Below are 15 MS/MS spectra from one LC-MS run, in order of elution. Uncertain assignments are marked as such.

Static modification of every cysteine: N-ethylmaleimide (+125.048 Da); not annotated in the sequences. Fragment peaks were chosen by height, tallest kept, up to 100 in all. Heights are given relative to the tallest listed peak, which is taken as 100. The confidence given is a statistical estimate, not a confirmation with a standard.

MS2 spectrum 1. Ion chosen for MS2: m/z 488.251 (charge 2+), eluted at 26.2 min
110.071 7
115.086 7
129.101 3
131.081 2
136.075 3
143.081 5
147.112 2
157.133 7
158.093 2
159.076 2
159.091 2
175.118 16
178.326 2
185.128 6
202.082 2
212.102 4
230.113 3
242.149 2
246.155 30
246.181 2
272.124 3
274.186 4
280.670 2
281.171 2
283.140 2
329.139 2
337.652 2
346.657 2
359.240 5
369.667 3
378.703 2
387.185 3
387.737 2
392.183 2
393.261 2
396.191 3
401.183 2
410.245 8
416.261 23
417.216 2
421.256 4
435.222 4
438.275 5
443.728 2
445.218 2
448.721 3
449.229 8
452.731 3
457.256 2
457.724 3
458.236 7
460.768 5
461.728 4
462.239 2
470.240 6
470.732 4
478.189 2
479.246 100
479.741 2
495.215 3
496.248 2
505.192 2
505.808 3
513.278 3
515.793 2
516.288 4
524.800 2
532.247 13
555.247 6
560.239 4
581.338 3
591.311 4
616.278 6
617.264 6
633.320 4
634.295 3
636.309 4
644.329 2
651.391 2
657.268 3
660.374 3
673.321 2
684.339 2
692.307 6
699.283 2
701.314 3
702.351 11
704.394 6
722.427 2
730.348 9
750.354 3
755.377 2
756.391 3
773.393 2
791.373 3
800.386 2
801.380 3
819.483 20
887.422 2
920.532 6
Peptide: ALVHDGLAR, carrying an aluminium ion in place of three protons (+23.958 Da) at an undetermined site (confidence 90%)
Fragment ions: Imm-H 110.071; a2 157.133; y1-NH3 158.093; y1 175.118; b2 185.128; GLA internal 242.149; y2 246.155; y6-H2O^2 337.652; y6^2 346.657; y3 359.240; y7-H2O^2 387.185; a4 393.261; y7^2 396.191; y4 416.261; b4 421.256; y8-H2O^2 443.728; y8^2 452.731; precursor-H2O^2 479.246; precursor-NH3^2 479.741; a5 532.247; y5 555.247; b5 560.239; b6 617.264; y6 692.307; a7 702.351; b7 730.348; a8 773.393; y7 791.373; b8 801.380; y8-NH3 887.422

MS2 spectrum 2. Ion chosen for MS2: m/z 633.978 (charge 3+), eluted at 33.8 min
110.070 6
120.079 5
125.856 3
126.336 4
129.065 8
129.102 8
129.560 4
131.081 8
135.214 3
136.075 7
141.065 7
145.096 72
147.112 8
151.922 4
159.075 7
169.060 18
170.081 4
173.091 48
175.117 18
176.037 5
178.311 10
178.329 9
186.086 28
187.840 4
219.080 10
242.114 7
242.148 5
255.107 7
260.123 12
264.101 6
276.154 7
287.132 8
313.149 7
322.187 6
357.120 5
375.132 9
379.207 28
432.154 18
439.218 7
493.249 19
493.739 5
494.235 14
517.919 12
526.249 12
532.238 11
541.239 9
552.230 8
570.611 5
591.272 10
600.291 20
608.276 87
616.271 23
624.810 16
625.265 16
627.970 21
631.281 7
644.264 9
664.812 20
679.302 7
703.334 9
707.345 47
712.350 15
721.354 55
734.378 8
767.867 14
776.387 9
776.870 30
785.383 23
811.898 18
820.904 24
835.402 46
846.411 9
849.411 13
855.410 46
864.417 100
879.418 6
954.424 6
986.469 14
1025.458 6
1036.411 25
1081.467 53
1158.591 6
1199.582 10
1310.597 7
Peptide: TASAQLEGGVHGLH(ox)SYEK (confidence 75%); anything else (confidence 25%)
Fragment ions: Imm-H 110.070; y1-H2O 129.102; AS-CO internal 131.081; Imm-Y 136.075; AS-H2O internal 141.065; a2 145.096; y1 147.112; AS internal 159.075; b2 173.091; b3-H2O 242.114; QL internal 242.148; b3 260.123; y2 276.154; SAQ internal 287.132; b4-H2O 313.149; y3 439.218; y8^2 493.739; y4 526.249; y11^2 600.291; precursor-H2O^3 627.970; y12^2 664.812; y5 679.302; y13-H2O^2 712.350; y13^2 721.354; y14-NH3^2 776.870; y14^2 785.383; y15-H2O^2 811.898; y15^2 820.904; y7 849.411; y16-H2O^2 855.410; y16^2 864.417; y8 986.469; y11 1199.582; y12-H2O 1310.597

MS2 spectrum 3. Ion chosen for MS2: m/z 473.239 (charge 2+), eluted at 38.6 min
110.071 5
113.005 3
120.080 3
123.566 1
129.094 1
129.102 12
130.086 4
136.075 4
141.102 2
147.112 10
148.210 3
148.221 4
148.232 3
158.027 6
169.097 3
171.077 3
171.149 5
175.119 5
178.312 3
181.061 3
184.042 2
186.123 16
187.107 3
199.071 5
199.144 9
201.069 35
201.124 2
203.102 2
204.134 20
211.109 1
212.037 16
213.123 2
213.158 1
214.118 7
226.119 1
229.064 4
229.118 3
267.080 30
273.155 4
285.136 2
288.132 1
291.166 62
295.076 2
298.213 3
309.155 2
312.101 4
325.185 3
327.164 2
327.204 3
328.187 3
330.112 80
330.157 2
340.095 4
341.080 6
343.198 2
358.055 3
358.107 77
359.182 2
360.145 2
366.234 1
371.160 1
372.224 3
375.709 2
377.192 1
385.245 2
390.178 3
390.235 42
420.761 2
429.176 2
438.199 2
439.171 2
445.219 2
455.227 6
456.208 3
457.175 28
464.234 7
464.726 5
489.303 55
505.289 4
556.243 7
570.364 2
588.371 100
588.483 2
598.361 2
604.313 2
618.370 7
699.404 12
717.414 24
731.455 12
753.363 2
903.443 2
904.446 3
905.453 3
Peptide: CEVVVSGK (confidence 99%)
Fragment ions: y1-H2O 129.102; y1-NH3 130.086; y1 147.112; VV-CO internal 171.149; y2-H2O 186.123; y2-NH3 187.107; VV internal 199.144; a1 201.069; EV-CO internal 201.124; y2 204.134; EV-H2O internal 211.109; EV internal 229.118; y3-H2O 273.155; y3 291.166; VVV internal 298.213; EVV internal 328.187; a2 330.112; b2-H2O 340.095; VVSG internal 343.198; b2 358.107; y4-H2O 372.224; VVVS internal 385.245; y4 390.235; a3 429.176; b3 457.175; precursor-H2O^2 464.234; precursor-NH3^2 464.726; y5 489.303; b4 556.243; y6-H2O 570.364; y6 588.371; y7-H2O 699.404; y7 717.414

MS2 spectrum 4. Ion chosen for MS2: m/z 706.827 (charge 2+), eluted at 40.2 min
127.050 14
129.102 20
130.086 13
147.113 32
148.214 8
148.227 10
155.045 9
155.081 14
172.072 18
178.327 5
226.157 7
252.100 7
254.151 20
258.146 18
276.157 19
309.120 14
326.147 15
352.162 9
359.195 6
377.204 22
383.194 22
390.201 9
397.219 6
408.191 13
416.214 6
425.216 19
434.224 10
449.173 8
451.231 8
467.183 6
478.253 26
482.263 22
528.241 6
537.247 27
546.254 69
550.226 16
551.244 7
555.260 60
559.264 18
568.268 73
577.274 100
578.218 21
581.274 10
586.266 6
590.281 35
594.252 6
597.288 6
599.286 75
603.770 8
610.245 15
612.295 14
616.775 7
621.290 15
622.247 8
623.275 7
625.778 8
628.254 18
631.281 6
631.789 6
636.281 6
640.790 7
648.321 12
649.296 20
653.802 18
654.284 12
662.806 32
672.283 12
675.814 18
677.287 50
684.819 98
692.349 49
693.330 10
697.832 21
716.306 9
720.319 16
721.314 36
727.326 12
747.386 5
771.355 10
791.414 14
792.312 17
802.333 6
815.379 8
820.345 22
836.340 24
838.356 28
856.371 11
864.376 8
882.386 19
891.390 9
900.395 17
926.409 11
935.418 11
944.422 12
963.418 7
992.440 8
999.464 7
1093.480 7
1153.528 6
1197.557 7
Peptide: GNPTVEVDVTTEK with an aluminium ion in place of three protons (+23.958 Da); the site is not settled (confidence 90%)
Fragment ions: y1-H2O 129.102; y1-NH3 130.086; y1 147.113; b2-NH3 155.045; b2 172.072; b3-NH3 252.100; y2-H2O 258.146; y2 276.157; b4-H2O 352.162; y3-H2O 359.195; y3 377.204; b5-H2O 451.231; y4 478.253; a6 594.252; y11-H2O^2 612.295; y11^2 621.290; b6 622.247; y6 692.349; precursor-H2O^2 697.832; b7 721.314; y7 791.414; b8 836.340; y8-H2O 926.409; b9 935.418; y8 944.422

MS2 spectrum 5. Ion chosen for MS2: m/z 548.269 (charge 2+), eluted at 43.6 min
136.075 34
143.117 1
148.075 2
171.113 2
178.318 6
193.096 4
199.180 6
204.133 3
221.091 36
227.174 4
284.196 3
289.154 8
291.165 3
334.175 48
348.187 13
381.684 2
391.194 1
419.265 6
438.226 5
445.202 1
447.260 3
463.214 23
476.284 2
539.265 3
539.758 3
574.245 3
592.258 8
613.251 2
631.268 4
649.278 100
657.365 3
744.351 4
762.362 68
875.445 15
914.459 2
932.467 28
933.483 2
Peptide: YGLLGEN(deam)GSGK (confidence 99%)
Fragment ions: Imm-Y 136.075; GL-CO internal 143.117; GL internal 171.113; a2 193.096; LL-CO internal 199.180; y2 204.133; b2 221.091; LL internal 227.174; GLL internal 284.196; y3 291.165; b3 334.175; y4 348.187; y8^2 381.684; a4 419.265; y9^2 438.226; y5-H2O 445.202; b4 447.260; y5 463.214; precursor-H2O^2 539.265; precursor-NH3^2 539.758; y6-H2O 574.245; y6 592.258; y7-H2O 631.268; y7 649.278; y8-H2O 744.351; y8 762.362; y9 875.445; y10-H2O 914.459; y10 932.467

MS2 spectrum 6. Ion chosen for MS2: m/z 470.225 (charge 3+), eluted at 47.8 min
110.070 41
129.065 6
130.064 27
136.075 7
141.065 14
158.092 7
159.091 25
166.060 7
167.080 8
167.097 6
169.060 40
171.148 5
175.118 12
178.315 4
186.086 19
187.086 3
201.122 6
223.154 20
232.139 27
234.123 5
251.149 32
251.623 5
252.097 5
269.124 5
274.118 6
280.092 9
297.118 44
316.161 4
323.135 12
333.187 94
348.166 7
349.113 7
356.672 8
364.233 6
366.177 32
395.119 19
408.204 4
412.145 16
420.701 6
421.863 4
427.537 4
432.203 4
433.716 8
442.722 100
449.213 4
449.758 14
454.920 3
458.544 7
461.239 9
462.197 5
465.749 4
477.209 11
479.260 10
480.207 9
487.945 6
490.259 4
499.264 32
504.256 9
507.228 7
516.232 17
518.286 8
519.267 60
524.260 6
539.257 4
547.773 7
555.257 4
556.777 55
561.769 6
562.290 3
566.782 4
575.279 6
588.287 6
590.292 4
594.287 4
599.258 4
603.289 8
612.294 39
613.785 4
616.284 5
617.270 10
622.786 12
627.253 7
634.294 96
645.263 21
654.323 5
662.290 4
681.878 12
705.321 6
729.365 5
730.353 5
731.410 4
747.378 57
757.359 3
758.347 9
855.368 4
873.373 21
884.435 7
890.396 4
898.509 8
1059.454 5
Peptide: EGQDIHIN(-nh3)WTGR (confidence 75%); anything else (confidence 25%)
Fragment ions: Imm-H 110.070; y1-NH3 158.092; Imm-W 159.091; y3^2 167.097; b2-H2O 169.060; y1 175.118; y2 232.139; y4-NH3^2 251.623; b3-H2O 297.118; y3-NH3 316.161; y3 333.187; HIN(-nh3) internal 348.166; y6-NH3^2 356.672; IHI internal 364.233; DIH internal 366.177; y10^3 408.204; b4-H2O 412.145; y7^2 433.716; DIHI internal 479.260; y8^2 490.259; y4 519.267; y9-NH3^2 539.257; y9^2 547.773; y5-NH3 599.258; y10-NH3^2 603.289; y5 616.284; b6-H2O 662.290; y6 729.365; b8-NH3 873.373; b8 890.396; b9-NH3 1059.454

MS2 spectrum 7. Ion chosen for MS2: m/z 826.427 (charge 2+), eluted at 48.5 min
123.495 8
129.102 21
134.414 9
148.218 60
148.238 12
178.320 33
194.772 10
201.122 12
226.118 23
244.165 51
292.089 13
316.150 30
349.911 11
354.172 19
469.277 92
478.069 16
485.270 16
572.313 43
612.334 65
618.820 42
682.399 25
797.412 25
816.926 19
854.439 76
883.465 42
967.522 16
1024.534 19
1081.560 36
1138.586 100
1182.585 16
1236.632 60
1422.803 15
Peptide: GVEGGLGGGIGNDVPQPK as its M+1 isotope (confidence 90%)
Fragment ions: a2 129.102; PQ internal 226.118; y2 244.165; y4 469.277; b10 797.412; precursor-H2O^2 816.926; b11 854.439; y9 967.522; y10 1024.534; y11 1081.560; y12 1138.586; b14 1182.585

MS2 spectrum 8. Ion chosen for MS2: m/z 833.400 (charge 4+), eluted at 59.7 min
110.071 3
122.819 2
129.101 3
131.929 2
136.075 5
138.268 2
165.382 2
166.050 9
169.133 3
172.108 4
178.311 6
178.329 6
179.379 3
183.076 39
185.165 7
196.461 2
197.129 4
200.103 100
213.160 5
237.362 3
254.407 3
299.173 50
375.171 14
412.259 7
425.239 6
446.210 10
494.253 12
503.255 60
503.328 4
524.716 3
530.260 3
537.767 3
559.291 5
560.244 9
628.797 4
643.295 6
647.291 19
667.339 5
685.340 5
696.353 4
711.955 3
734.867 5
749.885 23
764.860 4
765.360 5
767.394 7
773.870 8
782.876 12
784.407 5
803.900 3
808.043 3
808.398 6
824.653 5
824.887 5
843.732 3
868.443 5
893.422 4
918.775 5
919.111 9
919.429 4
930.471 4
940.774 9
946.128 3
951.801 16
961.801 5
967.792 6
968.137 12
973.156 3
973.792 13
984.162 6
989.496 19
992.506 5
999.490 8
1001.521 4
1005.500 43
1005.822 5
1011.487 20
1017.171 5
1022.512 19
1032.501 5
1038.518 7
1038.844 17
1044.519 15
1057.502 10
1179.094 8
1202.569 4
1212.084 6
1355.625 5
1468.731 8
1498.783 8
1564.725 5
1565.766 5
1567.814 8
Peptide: not identified

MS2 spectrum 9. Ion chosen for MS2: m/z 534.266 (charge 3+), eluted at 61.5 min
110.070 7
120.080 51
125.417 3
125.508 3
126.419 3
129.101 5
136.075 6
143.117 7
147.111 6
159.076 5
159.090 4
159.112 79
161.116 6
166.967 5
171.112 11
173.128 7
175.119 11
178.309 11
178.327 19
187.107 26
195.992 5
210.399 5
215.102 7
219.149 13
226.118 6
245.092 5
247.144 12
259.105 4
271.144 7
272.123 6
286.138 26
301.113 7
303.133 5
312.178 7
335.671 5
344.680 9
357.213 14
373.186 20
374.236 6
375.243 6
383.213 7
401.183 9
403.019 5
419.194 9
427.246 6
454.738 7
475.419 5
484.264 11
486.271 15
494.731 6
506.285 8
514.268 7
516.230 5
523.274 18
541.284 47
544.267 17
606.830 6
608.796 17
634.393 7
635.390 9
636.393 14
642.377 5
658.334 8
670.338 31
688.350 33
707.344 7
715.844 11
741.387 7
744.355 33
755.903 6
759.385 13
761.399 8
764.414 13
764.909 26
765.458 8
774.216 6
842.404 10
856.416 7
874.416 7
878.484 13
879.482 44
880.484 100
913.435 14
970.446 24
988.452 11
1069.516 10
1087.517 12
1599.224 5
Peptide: none found

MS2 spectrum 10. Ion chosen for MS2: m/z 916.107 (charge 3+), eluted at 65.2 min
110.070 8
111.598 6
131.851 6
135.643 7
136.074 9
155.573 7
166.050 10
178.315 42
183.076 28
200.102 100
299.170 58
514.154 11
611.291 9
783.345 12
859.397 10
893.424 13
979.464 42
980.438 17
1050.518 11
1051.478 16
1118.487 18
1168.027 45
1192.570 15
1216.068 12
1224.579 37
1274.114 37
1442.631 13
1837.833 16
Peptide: AQVIVM(ox)NHPGQIGNGYAPVLDCHTA (confidence 65%); AQVIVMNH(ox)PGQIGNGYAPVLDCHTA (confidence 15%); AQVIVMNHP(ox)GQIGNGYAPVLDCHTA (confidence 10%)
Same sequence; the site is what is uncertain.
Fragment ions for the leading candidate: Imm-H 110.070; Imm-Y 136.074; b2-NH3 183.076; b2 200.102; b3 299.170; y18-NH3^2 979.464; y8 980.438; y9 1051.478; y20^2 1118.487; y21^2 1168.027; y22-CH4SO^2 1192.570; y22-NH3^2 1216.068; y22^2 1224.579; y23^2 1274.114; y13 1442.631; y17 1837.833

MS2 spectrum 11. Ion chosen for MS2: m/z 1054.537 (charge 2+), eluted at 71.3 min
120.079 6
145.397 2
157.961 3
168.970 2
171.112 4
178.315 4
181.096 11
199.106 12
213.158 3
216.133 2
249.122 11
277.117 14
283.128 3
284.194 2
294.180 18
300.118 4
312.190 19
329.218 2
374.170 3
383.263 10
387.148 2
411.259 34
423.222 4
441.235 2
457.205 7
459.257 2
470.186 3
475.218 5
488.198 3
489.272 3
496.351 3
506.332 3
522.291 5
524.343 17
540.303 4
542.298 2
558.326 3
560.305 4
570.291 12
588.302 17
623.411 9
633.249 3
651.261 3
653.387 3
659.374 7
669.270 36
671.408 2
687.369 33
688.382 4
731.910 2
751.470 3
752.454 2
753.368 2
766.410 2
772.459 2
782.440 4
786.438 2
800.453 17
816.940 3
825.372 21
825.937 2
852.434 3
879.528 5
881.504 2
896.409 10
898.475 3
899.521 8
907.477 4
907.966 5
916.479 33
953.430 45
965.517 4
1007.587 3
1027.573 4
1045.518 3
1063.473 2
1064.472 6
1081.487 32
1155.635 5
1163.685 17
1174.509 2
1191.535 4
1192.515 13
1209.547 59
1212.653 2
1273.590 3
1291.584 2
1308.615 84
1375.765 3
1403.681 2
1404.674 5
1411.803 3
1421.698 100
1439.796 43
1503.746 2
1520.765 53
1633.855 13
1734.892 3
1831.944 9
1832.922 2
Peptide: FEPTLVIVQQGARPDSSTY (confidence 99%)
Fragment ions: Imm-F 120.079; PT-CO internal 171.112; PT-H2O internal 181.096; PT internal 199.106; LV internal 213.158; a2 249.122; b2 277.117; y2 283.128; PTL-H2O internal 294.180; PDS internal 300.118; PTL internal 312.190; b3 374.170; PDSS internal 387.148; PTLV internal 411.259; EPTL internal 441.235; b4-H2O 457.205; b4 475.218; PDSST internal 488.198; PTLVI internal 524.343; a5 560.305; b5-H2O 570.291; b5 588.302; PTLVIV internal 623.411; y6-H2O 651.261; a6 659.374; y6 669.270; b6 687.369; a7 772.459; b7-H2O 782.440; b7 800.453; y7 825.372; b8-H2O 881.504; y8 896.409; b8 899.521; y17-H2O^2 907.477; y17-NH3^2 907.966; y17^2 916.479; y9 953.430; b9 1027.573; y10-H2O 1063.473; y10 1081.487; b10 1155.635; y11-H2O 1191.535; y11-NH3 1192.515; y11 1209.547; b11 1212.653; y12-NH3 1291.584; y12 1308.615; y13-H2O 1403.681; y13-NH3 1404.674; a13 1411.803; y13 1421.698; b13 1439.796; y14-NH3 1503.746; y14 1520.765; y15 1633.855; y16 1734.892; y17 1831.944

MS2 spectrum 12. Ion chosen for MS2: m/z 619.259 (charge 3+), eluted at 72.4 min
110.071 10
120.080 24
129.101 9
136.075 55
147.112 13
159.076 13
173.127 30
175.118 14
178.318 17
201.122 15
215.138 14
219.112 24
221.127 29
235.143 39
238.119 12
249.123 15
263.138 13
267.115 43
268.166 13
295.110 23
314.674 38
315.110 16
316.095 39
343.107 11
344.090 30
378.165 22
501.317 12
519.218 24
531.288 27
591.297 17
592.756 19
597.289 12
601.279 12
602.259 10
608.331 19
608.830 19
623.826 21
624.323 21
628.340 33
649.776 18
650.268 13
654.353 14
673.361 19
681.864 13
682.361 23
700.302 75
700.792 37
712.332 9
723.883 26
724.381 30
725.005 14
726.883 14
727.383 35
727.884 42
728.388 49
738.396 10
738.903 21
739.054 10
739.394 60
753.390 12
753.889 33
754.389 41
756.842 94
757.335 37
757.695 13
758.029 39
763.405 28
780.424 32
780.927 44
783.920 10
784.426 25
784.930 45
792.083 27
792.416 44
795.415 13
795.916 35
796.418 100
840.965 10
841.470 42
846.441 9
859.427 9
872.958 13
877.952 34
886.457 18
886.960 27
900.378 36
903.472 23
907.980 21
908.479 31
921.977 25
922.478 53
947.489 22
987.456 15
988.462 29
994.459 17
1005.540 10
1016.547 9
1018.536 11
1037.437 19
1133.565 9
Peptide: N(deam)CLTNFHGMDFTSDK (confidence 70%); NCLTN(deam)FHGMDFTSDK (confidence 25%)
Same sequence; the site is what is uncertain.
Fragment ions for the leading candidate: Imm-H 110.071; Imm-F 120.080; y1-H2O 129.101; y1 147.112; a2 316.095; b2 344.090; y9^2 519.218; y10^2 592.756; y5 597.289; y11^2 649.776; y12^2 700.302; y13^2 756.842; y8 900.378; y9 1037.437

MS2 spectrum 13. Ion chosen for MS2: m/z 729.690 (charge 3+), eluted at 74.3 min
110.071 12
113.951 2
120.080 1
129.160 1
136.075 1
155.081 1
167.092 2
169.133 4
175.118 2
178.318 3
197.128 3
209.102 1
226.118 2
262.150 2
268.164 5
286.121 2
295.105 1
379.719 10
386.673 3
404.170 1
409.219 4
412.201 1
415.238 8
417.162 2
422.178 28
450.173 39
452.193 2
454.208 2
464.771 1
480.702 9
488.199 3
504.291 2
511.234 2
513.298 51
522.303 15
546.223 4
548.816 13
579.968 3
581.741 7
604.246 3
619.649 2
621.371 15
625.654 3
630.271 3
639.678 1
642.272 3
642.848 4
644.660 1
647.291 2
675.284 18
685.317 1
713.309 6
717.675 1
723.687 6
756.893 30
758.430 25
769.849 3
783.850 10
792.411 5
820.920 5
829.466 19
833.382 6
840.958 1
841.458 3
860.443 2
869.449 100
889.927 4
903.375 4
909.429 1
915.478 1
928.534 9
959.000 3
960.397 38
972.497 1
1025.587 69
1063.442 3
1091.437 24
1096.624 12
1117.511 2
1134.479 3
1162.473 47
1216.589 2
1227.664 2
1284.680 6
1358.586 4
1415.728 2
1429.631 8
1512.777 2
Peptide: AN(-nh3)SGHPGAPMGMAPVAHVLFSR (confidence 70%); anything else (confidence 30%)
Fragment ions: Imm-H 110.071; Imm-F 120.080; PG internal 155.081; PV-CO internal 169.133; y1 175.118; PV internal 197.128; AH internal 209.102; PGA internal 226.118; y2 262.150; APV internal 268.164; PMG internal 286.121; b4-H2O 295.105; y6^2 379.719; b9^2 386.673; y3 409.219; y7^2 415.238; PMGM internal 417.162; a5 422.178; b5 450.173; b10^2 452.193; PGAPM internal 454.208; y8^2 464.771; b11^2 480.702; PMGMA internal 488.199; y4-H2O 504.291; PGAPMG internal 511.234; y9^2 513.298; y4 522.303; b12^2 546.223; y10^2 548.816; b13^2 581.741; b7 604.246; y5 621.371; b14^2 630.271; y12^2 642.848; y19^3 644.660; a8 647.291; b8 675.284; precursor-H2O^3 723.687; y14^2 756.893; y6 758.430; b17^2 783.850; y15^2 792.411; y16^2 820.920; y7 829.466; b18^2 833.382; y17-H2O^2 860.443; y17^2 869.449; b19^2 889.927; b10 903.375; y8 928.534; b11 960.397; y9 1025.587; a12 1063.442; b12 1091.437; y10 1096.624; a13 1134.479; b13 1162.473; y11 1227.664; y12 1284.680; b15 1358.586; y13 1415.728; b16 1429.631; y14 1512.777

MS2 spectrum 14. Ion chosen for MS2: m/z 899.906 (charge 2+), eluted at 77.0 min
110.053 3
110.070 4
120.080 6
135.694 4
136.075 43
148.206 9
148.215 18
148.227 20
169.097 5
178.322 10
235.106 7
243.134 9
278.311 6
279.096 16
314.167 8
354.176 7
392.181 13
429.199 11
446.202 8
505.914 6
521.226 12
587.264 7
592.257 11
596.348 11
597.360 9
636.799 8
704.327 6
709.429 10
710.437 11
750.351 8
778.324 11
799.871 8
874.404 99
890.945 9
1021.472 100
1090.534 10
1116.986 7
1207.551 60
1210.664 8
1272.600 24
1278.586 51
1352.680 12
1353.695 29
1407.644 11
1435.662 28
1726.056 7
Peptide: YDLEAWFPH(ox)QGEYK (confidence 35%); anything else (confidence 65%)
Fragment ions: Imm-H 110.070; Imm-F 120.080; Imm-Y 136.075; LE internal 243.134; b2 279.096; b3 392.181; y7-NH3^2 429.199; b4 521.226; b5 592.257; y11^2 704.327; y7 874.404; y8 1021.472; y9 1207.551; y10 1278.586; y11 1407.644

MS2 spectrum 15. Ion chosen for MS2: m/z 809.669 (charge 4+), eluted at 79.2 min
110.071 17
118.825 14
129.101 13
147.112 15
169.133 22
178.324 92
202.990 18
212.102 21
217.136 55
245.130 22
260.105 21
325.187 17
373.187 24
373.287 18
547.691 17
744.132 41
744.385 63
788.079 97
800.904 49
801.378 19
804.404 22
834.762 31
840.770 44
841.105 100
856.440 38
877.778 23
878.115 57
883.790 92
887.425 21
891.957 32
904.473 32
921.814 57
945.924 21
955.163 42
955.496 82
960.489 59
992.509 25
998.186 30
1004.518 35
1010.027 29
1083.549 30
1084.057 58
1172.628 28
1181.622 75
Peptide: IMQTLEGTPVFVHAGPFANIAHGNSSILADK (confidence 90%)
Fragment ions: Imm-H 110.071; y1-H2O 129.101; y1 147.112; a2 217.136; b2 245.130; MQ internal 260.105; b3 373.187; y23^3 788.079; y25^3 840.770; y25^3 iso1 841.105; y17^2 856.440; y26^3 883.790; y18^2 891.957; y9 904.473; y28^3 955.163; y28^3 iso1 955.496; y19^2 960.489; y20^2 1010.027; y21^2 1083.549; y21^2 iso1 1084.057; y23-H2O^2 1172.628; y23^2 1181.622

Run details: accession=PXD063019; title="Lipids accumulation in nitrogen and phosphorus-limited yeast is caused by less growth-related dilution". Organisms in this study: Yarrowia lipolytica and Rhodotorula toruloides. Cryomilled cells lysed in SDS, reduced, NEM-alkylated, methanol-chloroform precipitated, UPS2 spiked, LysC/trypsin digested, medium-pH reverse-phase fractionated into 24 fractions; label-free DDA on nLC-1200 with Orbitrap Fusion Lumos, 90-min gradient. The sample: strain: IFO0880; material: cells; method: label-free data-dependent acquisition, Orbitrap Fusion Lumos. Digestion enzyme: trypsin. Precursor fragmentation: HCD.